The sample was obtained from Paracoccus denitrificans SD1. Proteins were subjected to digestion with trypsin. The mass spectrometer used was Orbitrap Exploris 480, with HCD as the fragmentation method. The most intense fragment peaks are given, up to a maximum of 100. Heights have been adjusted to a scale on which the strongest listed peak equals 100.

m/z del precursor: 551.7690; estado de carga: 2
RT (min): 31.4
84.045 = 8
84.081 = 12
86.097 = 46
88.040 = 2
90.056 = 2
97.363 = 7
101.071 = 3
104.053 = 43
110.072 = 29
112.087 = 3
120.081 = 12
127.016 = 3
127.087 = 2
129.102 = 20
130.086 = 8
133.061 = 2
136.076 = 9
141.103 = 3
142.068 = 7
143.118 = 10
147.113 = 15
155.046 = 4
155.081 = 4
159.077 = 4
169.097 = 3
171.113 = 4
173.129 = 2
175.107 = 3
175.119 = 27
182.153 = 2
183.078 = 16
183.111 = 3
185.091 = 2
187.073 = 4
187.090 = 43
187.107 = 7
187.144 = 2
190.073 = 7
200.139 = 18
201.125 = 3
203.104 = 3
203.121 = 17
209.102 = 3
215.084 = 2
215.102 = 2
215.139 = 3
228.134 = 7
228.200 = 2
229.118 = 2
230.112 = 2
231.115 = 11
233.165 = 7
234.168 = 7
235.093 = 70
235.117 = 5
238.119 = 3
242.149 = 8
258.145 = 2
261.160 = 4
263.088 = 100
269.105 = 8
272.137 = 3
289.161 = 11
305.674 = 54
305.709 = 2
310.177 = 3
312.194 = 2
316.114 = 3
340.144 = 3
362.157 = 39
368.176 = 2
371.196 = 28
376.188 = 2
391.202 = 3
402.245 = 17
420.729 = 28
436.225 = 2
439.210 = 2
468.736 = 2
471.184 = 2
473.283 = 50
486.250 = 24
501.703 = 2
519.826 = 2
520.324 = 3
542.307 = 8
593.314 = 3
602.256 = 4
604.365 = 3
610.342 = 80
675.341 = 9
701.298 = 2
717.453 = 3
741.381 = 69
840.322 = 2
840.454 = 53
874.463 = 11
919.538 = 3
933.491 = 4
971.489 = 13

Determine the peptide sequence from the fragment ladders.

The precursor ion at m/z 551.7690 carries charge 2+, so its neutral mass is 1101.523 Da.

y series, reading in from the C-terminus, initial value water plus a proton (19.018):
y1 175.119: +156.101 = R
y2 289.161: +114.042 = N
y3 402.245: +113.084 = L/I
y4 473.283: +71.038 = A
y5 610.342: +137.059 = H
y6 741.381: +131.039 = M
y7 840.454: +99.073 = V
y8 971.489: +131.035 = M
MH+ minus the last y ion: 131.04 = M

Beginning at a proton (1.007), read the b ions from the N-terminus:
b2 263.088: +262.081 = tentatively D + F, or D + M(+15.99), or M + M, order unknown
b3 362.157: +99.069 = V
b 701.298: +339.141 = unidentified residues
Subtract the last b ion from the whole peptide (MH+, less water): 383.22 = unidentified residues

The matched peptide is MMVMHAINR, calculated mass 1101.525 Da. The ladders do not distinguish L from I.

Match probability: 0.99
Annotation: 86.097: immonium L/I, 104.053: immonium M, 110.072: immonium H, 112.087: immonium R-NH3, 175.119: y1+, 200.139: int. IN-CO, 203.121: int. MV-CO, 209.102: int. HA, 228.134: int. IN, 231.115: int. MV, 235.093: a2+, 263.088: b2+, 269.105: int. MH, 272.137: y2-NH3+, 289.161: y2+, 305.674: y5++, 340.144: int. MHA, 362.157: b3+, 368.176: int. VMH, 371.196: y6++, 402.245: y3+, 420.729: y7++, 439.210: int. VMHA, 473.283: y4+, 486.250: y8++, 593.314: y5-NH3+, 610.342: y5+, 701.298: b6+, 741.381: y6+, 840.454: y7+, 971.489: y8+